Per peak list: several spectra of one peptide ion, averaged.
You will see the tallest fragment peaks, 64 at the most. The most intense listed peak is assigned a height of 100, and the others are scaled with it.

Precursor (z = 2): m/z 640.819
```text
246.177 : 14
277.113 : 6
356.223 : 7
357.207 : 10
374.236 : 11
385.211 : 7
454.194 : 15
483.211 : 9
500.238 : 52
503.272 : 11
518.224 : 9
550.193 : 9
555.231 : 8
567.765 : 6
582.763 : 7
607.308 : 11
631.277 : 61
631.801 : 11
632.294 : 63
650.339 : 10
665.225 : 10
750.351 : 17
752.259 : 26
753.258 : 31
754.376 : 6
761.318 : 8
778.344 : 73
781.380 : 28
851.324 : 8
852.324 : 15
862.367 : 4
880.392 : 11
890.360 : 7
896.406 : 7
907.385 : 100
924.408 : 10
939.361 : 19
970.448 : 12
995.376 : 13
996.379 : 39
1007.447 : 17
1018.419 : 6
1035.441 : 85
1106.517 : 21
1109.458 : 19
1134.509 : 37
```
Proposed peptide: RVEDMFEQVK (prob. 99%)
Mods: none
Intensity explained: 73%
Cleavages seen: 7 of 9
Residues whose order the peaks leave open: R1-E3
Annotation: {"246.177": "y2", "277.113": "int(FE)", "356.223": "y3-H2O", "357.207": "y3-NH3", "374.236": "y3", "385.211": "b3", "454.194": "b7^2", "483.211": "b4-NH3", "500.238": "b4", "503.272": "y4", "518.224": "b8^2", "567.765": "b9^2", "631.277": "b5", "631.801": "precursor-H2O^2", "632.294": "precursor-NH3^2", "650.339": "y5", "750.351": "a6", "761.318": "b6-NH3", "778.344": "b6", "781.380": "y6", "890.360": "b7-NH3", "896.406": "y7", "907.385": "b7", "1007.447": "a8", "1018.419": "b8-NH3", "1035.441": "b8", "1106.517": "a9", "1134.509": "b9"}

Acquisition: The sample was obtained from Zea mays. How were the ions fragmented? By CID.